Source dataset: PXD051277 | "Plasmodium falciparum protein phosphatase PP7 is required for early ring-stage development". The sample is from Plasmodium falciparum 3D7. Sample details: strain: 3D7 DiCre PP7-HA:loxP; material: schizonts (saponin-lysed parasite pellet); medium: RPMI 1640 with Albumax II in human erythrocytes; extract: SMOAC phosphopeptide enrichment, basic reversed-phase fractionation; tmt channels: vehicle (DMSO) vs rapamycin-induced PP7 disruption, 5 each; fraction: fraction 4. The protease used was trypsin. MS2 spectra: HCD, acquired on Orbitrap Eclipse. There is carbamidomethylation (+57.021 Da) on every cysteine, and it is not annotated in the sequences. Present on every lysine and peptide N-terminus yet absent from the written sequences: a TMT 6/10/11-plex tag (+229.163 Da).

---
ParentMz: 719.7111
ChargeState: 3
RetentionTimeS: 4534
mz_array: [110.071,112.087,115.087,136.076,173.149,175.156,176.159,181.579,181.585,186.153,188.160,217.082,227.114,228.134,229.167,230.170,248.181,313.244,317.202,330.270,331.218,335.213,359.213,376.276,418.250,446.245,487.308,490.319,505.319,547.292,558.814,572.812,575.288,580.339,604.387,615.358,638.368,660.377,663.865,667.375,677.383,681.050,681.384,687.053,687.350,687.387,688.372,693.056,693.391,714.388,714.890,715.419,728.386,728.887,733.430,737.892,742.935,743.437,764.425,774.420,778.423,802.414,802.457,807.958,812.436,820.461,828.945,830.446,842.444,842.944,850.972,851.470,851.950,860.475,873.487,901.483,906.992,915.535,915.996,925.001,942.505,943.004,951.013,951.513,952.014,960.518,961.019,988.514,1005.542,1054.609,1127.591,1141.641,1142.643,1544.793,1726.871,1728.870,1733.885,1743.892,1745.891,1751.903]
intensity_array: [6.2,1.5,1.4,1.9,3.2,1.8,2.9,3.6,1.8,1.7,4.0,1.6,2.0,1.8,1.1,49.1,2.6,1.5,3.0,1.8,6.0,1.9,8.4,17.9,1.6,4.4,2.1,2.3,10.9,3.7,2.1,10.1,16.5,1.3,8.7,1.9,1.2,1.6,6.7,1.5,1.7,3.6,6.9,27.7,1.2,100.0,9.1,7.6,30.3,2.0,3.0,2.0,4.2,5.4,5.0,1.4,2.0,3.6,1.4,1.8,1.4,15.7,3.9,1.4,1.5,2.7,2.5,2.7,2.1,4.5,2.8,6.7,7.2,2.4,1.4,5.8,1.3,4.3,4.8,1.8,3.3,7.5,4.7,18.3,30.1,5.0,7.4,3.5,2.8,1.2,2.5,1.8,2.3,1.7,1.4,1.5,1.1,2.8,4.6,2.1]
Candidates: {"ESELNVSRIS[Phospho]EVEK": 0.99}
Elemental formula: C83[13C]8H156N21[15N]2O34P | Precursor mass error: -0.8 ppm | Backbone bonds with an ion: 12 of 13 | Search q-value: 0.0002 | Taxon: Plasmodium falciparum | Neutral mass: 2156.111 Da | Residues whose order the peaks leave open: I9-S10
Identified fragments: {"376.276": "y1", "505.319": "y2", "604.387": "y3", "733.430": "y4", "359.213": "b1", "446.245": "b2", "575.288": "b3", "688.372": "b4", "802.414": "b5", "901.483": "b6", "988.514": "b7", "572.812": "b8^2", "487.308": "y2-H2O", "715.419": "y4-H2O", "802.457": "y5-H3PO4", "915.535": "y6-H3PO4", "742.935": "y11-H3PO4^2", "850.972": "y13-H3PO4^2", "1127.591": "b8-NH3", "663.865": "b10-H3PO4^2", "728.386": "b11-H3PO4^2", "842.444": "b13-H3PO4^2", "331.218": "a1", "418.250": "a2", "547.292": "a3", "660.377": "a4", "774.420": "a5", "873.487": "a6", "960.518": "a7", "687.053": "parent-H3PO4^3", "112.087": "imm(R-NH3)", "230.170": "whole tag", "728.887": "b11-H3PO4^2 iso1", "743.437": "y11-H3PO4^2 iso1"}